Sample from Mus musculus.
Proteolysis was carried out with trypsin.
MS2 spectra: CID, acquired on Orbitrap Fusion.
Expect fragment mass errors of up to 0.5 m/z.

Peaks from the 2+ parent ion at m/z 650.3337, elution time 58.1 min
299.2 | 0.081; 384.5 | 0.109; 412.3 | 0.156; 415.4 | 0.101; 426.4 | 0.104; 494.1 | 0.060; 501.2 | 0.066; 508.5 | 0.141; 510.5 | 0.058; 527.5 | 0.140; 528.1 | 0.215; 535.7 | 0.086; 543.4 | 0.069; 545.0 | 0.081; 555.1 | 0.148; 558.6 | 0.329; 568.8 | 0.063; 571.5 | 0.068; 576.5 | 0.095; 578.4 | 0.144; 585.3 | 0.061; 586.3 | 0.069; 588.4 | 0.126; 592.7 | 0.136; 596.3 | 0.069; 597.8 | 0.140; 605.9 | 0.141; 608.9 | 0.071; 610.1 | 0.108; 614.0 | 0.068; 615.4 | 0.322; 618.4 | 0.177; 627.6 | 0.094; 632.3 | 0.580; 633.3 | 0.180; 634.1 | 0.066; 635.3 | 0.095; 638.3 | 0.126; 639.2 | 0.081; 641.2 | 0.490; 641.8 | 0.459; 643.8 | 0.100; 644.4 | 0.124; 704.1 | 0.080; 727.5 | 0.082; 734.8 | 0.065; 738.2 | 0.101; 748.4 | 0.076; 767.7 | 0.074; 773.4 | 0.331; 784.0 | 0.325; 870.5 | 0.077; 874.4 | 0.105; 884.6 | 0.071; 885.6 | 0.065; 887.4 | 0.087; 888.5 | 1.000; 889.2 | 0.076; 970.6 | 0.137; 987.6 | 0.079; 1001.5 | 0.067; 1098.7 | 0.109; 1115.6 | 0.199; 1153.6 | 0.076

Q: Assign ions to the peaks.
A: 299.2 b3 | 412.3 b4 | 426.4 y3 | 501.2 y8 2+ | 527.5 b5 | 558.6 y9 2+ | 638.3 b6-H2O | 641.2 prec-H2O 2+ | 644.4 y5 | 727.5 b7 | 773.4 y6 | 870.5 y7-H2O | 874.4 b8 | 888.5 y7 | 970.6 b9-NH3 | 987.6 b9 | 1001.5 y8 | 1115.6 y9 or b10

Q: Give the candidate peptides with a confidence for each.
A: LANIDEAM[Oxidation]LQR[Label:13C(6)15N(4)] (prob. 99%)

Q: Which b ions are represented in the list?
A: b3, b4, b5, b7, b8 and b9.

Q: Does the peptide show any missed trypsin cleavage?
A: No site was missed.

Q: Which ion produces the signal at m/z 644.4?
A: The annotation at m/z 644.4 is y5, which stands for the last 5 residues (AMLQR), charge 1+.